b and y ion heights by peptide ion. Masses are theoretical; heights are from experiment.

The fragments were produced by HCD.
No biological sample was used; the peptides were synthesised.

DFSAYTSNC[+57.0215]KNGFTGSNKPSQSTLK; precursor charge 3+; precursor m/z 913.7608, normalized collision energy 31
147.113	20	y_1
260.197	14	y_2
263.103	67	b_2
350.135	56	b_3
361.245	8	y_3
421.172	26	b_4
448.277	14	y_4
573.809	6	y_11^2
584.235	12	b_5
624.333	10	y_12^2
685.283	7	b_6
760.420	100	y_7
783.400	9	y_15^2
847.447	11	y_16^2
888.515	12	y_8
927.462	12	y_17^2
984.484	12	y_18^2
1002.558	9	y_9
1028.000	30	y_19^2
1078.524	41	y_20^2
1146.611	26	y_11
1195.574	8	y_22^2
1247.659	21	y_12
1565.792	7	y_15

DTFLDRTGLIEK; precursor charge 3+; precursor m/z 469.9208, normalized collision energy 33
147.113	54	y_1
217.082	29	b_2
276.155	32	y_2
389.239	13	y_3
408.751	13	y_7^2
466.264	40	y_8^2
522.806	99	y_9^2
596.340	100	y_10^2
646.864	4	y_11^2
660.393	4	y_6
931.521	10	y_8
1044.605	4	y_9

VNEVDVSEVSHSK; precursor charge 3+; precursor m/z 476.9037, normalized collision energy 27
147.113	18	y_1
214.119	37	b_2
234.145	11	y_2
343.161	37	b_3
371.204	11	y_3
387.193	26	y_7^2
436.727	17	y_8^2
442.230	8	b_4
458.236	44	y_4
494.241	50	y_9^2
543.775	41	y_10^2
557.304	40	y_5
608.296	55	y_11^2
656.325	23	b_6
665.318	91	y_12^2
686.347	42	y_6
773.379	100	y_7
872.447	26	y_8
987.474	58	y_9
1086.543	23	y_10

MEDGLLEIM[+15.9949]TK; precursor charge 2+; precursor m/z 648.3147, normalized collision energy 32
147.113	8	y_1
248.160	16	y_2
261.090	66	b_2
376.117	22	b_3
395.196	47	y_3
433.139	17	b_4
508.280	49	y_4
546.223	8	b_5
637.323	64	y_5
659.307	2	b_6
750.407	100	y_6
788.349	2	b_7
863.491	12	y_7
920.512	37	y_8
1035.539	80	y_9
1164.582	21	y_10

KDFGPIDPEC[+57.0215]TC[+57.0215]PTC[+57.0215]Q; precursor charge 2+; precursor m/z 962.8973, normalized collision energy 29
147.076	13	y_1
244.129	6	b_2
307.107	55	y_2
391.198	7	b_3
408.155	7	y_3
448.219	7	b_4
505.208	100	y_4
545.272	1	b_5
580.258	1	b_10^2
658.356	25	b_6
665.238	18	y_5
710.797	2	b_12^2
759.324	1	b_13^2
766.286	3	y_6
773.383	68	b_7
809.847	2	b_14^2
889.863	2	b_15^2
926.316	3	y_7
999.478	9	b_9
1152.412	18	y_9
1159.509	5	b_10
1260.557	7	b_11
1267.439	3	y_10
1420.587	16	b_12
1618.688	1	b_14

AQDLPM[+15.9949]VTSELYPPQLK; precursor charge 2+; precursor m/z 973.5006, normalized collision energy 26
147.113	1	y_1
200.103	9	b_2
260.197	4	y_2
315.130	48	b_3
388.255	1	y_3
428.214	19	b_4
485.308	7	y_4
525.267	1	b_5
582.361	100	y_5
672.302	2	b_6
745.424	14	y_6
759.897	89	y_13^2
771.371	7	b_7
816.439	7	y_14^2
858.508	5	y_7
872.418	4	b_8
959.450	1	b_9
987.551	4	y_8
1074.583	12	y_9
1088.493	2	b_10
1175.631	20	y_10
1201.577	5	b_11
1274.699	7	y_11
1364.640	15	b_12
1421.734	3	y_12
1518.787	40	y_13
1746.898	1	y_15

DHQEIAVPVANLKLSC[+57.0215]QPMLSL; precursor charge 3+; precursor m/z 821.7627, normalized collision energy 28
110.071	10	immonium H
132.102	21	y_1
219.134	35	y_2
253.093	8	b_2
445.722	13	b_8^2
495.256	7	b_9^2
510.194	8	b_4
560.311	26	y_5
623.278	14	b_5
644.338	16	b_12^2
694.315	32	b_6
708.386	11	b_13^2
764.928	28	b_14^2
793.384	100	b_7
808.444	12	b_15^2
952.488	47	b_17^2
977.547	20	y_18^2
1066.535	19	b_19^2

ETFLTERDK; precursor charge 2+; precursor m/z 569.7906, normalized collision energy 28
147.113	6	y_1
231.098	16	b_2
262.140	3	y_2
324.669	2	y_5^2
378.166	16	b_3
381.211	8	y_6^2
418.241	12	y_3
454.745	48	y_7^2
491.250	3	b_4
505.269	24	y_8^2
547.283	24	y_4
592.298	2	b_5
648.331	100	y_5
761.415	60	y_6
877.441	2	b_7
908.484	53	y_7
992.468	9	b_8
1009.531	3	y_8

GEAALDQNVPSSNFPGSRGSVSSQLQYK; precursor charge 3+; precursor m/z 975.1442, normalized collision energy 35
147.113	22	y_1
187.071	67	b_2
258.108	100	b_3
310.176	43	y_2
329.146	31	b_4
438.235	14	y_3
442.230	5	b_5
551.319	12	y_4
557.257	3	b_6
685.315	2	b_7
747.389	7	y_14^2
766.409	4	y_6
799.358	2	b_8
820.923	3	y_15^2
853.441	7	y_7
877.945	1	y_16^2
898.427	4	b_9
921.461	4	y_17^2
964.977	3	y_18^2
1013.503	26	y_19^2
1063.037	4	y_20^2
1096.563	2	y_10
1243.599	2	b_25^2
1396.718	2	y_13
1493.771	15	y_14
1640.839	2	y_15
1754.882	2	y_16
1928.946	2	y_18

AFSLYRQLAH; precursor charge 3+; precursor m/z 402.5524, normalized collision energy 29
156.077	100	y_1
219.113	11	b_2
227.114	17	y_2
306.145	1	b_3
312.682	1	y_5^2
340.198	2	y_3
394.214	9	y_6^2
450.756	10	y_7^2
468.257	1	y_4
490.272	1	b_8^2
494.272	61	y_8^2
567.806	10	y_9^2
624.358	3	y_5
787.421	7	y_6
900.505	1	y_7
979.536	5	b_8
987.537	1	y_8

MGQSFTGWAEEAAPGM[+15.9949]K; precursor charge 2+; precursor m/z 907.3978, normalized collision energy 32
189.069	6	b_2
294.148	6	y_2
317.128	18	b_3
404.160	10	b_4
448.222	100	y_4
519.260	13	y_5
590.297	9	y_6
719.339	9	y_7
848.382	8	y_8
919.419	15	y_9
1105.498	7	y_10
1162.520	18	y_11
1263.567	20	y_12
1497.668	5	y_14

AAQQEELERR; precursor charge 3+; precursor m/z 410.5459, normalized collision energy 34
143.081	61	b_2
166.114	22	y_2^2
175.119	86	y_1
230.635	4	y_3^2
271.140	3	b_3
287.177	35	y_4^2
331.220	40	y_2
351.698	47	y_5^2
416.220	66	y_6^2
480.249	100	y_7^2
544.278	85	y_8^2
573.347	5	y_4
579.797	87	y_9^2
702.389	4	y_5
831.432	3	y_6

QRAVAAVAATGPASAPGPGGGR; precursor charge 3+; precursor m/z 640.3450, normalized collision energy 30
299.159	11	y_7^2
348.711	15	b_7^2
384.230	26	b_8^2
419.748	5	b_9^2
443.236	4	y_5
462.238	25	y_11^2
490.749	5	y_12^2
547.309	4	b_12^2
597.310	100	y_7
668.347	16	y_8
696.415	18	b_7
755.379	20	y_9
767.452	22	b_8
826.417	7	y_10
838.489	19	b_9
923.469	47	y_11
939.537	18	b_10
980.491	22	y_12
996.559	32	b_11
1081.538	9	y_13
1322.718	6	b_15

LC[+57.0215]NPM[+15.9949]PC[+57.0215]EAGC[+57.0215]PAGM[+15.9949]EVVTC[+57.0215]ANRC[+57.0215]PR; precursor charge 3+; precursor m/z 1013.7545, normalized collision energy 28
272.172	1	y_2
274.122	33	b_2
388.165	25	b_3
485.218	6	b_4
517.735	5	y_8^2
616.803	2	y_10^2
632.253	27	b_5
783.353	6	y_13^2
867.398	15	y_15^2
947.413	4	y_16^2
975.924	20	y_17^2
1011.442	14	y_18^2
1075.964	6	y_19^2
1155.979	2	y_20^2
1204.505	100	y_21^2
1278.023	3	y_22^2
1326.549	15	y_23^2
1383.571	4	y_24^2